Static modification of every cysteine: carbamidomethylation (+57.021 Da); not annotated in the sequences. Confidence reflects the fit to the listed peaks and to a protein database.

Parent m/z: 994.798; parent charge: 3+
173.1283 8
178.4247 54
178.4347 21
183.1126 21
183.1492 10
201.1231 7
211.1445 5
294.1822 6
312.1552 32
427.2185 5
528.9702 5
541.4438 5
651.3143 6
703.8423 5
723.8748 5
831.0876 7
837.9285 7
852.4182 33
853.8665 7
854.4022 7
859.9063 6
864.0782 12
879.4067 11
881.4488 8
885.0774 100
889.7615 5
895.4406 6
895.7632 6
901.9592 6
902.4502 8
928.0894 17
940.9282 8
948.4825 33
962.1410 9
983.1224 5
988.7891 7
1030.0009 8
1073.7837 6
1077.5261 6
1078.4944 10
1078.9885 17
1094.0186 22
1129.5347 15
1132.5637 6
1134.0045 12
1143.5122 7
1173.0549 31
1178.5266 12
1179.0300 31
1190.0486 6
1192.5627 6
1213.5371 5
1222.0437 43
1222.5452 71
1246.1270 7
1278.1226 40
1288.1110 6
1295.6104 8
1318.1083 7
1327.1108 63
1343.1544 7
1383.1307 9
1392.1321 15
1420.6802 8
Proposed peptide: VTEPISAES(ph)GEQVERVNEPSILEM(ox)SR
Assignment confidence: probable
PTMs: phosphorylation on S9 and oxidation on M24 | Cleavages seen: 12 of 25 | Protein: Apolipoprotein L1 (APOL1, O14791) | Position in protein: 306-331
Peak identities:
651.3143: y5
948.4825: y8
1077.5261: y9
723.8748: y12++
837.9285: y14++
901.9592: y15++
1078.4944: y18++
1178.5266: y20++
1222.0437: y21++
1327.1108: y23++
885.0774: y23+++
928.0894: y24+++
201.1231: b2
427.2185: b4
1094.0186: y19-H3PO4++
1134.0045: y19-H2O++
1129.5347: y20-H3PO4++
1173.0549: y21-H3PO4++
1190.0486: y21-CH4SO++
1213.5371: y21-NH3++
1278.1226: y23-H3PO4++
1318.1083: y23-H2O++
1383.1307: y24-NH3++
183.1126: b2-H2O
312.1552: b3-H2O
173.1283: a2
962.1410: prec-H3PO4+++
988.7891: prec-H2O+++
183.1492: int PI-CO
211.1445: int PI
1078.9885: y18++ M+1
1179.0300: y20++ M+1
1222.5452: y21++ M+1

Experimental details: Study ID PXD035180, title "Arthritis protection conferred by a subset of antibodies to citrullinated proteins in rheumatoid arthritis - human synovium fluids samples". The sample material stems from Homo sapiens. Immunoprecipitated proteins in 2 M urea, reduced with DTT, alkylated with iodoacetamide, digested with LysC then trypsin, C18 desalted. Label-free nanoLC 80 min gradient on Orbitrap Fusion Lumos. Sample details: material: synovial fluid, immunoprecipitated; clinical group: rheumatoid arthritis. Proteins were proteolysed with trypsin. Instrument used: Orbitrap Fusion Lumos. Fragmentation used: HCD.